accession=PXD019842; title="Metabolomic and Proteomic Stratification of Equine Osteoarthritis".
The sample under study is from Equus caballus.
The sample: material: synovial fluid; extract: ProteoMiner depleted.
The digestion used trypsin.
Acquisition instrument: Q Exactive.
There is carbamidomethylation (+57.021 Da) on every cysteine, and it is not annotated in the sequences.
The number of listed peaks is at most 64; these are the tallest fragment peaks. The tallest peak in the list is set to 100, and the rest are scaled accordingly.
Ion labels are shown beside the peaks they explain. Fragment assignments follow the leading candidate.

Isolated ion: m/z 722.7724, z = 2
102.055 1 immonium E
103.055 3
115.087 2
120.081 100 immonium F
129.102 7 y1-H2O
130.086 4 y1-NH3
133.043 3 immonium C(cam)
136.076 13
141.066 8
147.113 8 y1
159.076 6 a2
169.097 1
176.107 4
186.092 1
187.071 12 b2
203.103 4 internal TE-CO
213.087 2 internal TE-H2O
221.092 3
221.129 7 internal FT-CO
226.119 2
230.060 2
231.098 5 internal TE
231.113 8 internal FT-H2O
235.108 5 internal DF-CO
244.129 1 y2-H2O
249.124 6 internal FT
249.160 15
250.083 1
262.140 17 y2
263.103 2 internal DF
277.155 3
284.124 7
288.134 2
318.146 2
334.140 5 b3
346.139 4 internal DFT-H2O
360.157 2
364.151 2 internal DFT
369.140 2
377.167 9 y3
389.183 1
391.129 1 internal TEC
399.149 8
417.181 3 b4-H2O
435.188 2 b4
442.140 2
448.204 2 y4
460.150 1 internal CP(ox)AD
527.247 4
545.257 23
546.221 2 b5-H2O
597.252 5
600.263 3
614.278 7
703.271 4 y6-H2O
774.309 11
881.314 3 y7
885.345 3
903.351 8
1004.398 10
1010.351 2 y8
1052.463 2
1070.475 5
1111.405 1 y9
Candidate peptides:
* ADFTECCP(ox)ADDK: leaning, 70%
* anything else: doubtful, 30%
Observed mass: 1443.530 Da